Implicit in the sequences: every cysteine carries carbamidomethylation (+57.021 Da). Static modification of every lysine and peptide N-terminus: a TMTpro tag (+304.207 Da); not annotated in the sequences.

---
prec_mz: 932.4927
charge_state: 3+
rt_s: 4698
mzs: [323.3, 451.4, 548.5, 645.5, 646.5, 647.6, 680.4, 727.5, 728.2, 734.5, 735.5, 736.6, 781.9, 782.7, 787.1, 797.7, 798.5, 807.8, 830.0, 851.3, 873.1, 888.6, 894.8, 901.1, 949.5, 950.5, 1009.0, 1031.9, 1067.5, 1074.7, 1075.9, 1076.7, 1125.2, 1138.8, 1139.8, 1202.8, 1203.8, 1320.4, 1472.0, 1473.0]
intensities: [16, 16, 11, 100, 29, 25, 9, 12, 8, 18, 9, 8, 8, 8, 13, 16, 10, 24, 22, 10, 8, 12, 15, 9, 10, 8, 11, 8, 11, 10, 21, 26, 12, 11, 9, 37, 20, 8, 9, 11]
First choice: QTLSPDQQPTAWSYDQPPK
Confidence: near certain, 99%
Formula: C113[13C]14H193N27[15N]4O39 | Mass error: +5.0 ppm | Matched intensity: 58% | Source protein: Phosphatidylinositol 3,4,5-trisphosphate 5-phosphatase 1 (INPP5D, Q92835) | Organism: Homo sapiens
Assignments: [(451.4, "y1"), (548.5, "y2"), (645.5, "y3"), (323.3, "y3++"), (888.6, "y5"), (1138.8, "y7"), (797.7, "y11++"), (1031.9, "y15++"), (734.5, "b4"), (1074.7, "b7"), (1202.8, "b8"), (1472.0, "b11"), (873.1, "b13++"), (1075.9, "b16++"), (727.5, "b11-H2O++"), (646.5, "y3 13C"), (735.5, "b4 13C"), (1139.8, "y7 13C"), (1203.8, "b8 13C")]

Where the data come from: The sample was sourced from Homo sapiens. Experimental condition: strain: Ramos; material: cells. Proteolytic enzyme: trypsin. Method used for fragmentation: CID. Expect fragment mass errors of up to 0.5 m/z.